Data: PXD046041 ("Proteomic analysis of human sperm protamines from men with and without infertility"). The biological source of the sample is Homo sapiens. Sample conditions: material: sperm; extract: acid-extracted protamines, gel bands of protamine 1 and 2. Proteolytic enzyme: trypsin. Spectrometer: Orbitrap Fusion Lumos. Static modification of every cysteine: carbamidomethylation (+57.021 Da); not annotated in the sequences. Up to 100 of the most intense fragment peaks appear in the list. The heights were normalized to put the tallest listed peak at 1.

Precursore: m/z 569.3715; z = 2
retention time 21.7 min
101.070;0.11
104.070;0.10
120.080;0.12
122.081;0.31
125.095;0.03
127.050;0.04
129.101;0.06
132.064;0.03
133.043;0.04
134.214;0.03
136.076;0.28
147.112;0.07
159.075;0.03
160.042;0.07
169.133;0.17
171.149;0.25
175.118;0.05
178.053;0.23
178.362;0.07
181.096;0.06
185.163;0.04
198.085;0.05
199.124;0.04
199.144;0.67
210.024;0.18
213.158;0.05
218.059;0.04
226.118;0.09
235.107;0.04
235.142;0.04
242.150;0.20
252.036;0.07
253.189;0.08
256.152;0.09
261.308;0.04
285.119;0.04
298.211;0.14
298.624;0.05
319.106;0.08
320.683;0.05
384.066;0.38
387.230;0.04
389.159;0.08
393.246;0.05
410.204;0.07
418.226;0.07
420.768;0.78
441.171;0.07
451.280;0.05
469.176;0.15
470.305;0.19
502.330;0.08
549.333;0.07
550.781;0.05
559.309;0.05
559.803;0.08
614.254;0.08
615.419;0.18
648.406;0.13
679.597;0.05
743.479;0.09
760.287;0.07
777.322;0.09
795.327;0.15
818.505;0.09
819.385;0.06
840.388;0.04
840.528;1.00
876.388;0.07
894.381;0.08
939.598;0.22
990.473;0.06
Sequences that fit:
  VVVPQIIITR, 0.99
Mods: none; Formula: C53H96N14O13; Calculated mass: 1136.7281 Da; Matched intensity: 45%; Bonds covered: 6 of 9; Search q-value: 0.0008; Observed mass: 1136.728 Da; Order not shown by the fragments: I7-T9
Assignments: 101.070 (Imm-Q); 171.149 (a2); 175.118 (y1); 199.144 (b2); 226.118 (internal-PQ); 242.150 (internal-QI); 298.211 (b3); 420.768 (y7++); 470.305 (y8++); 502.330 (y4); 615.419 (y5); 743.479 (y6); 840.528 (y7); 939.598 (y8)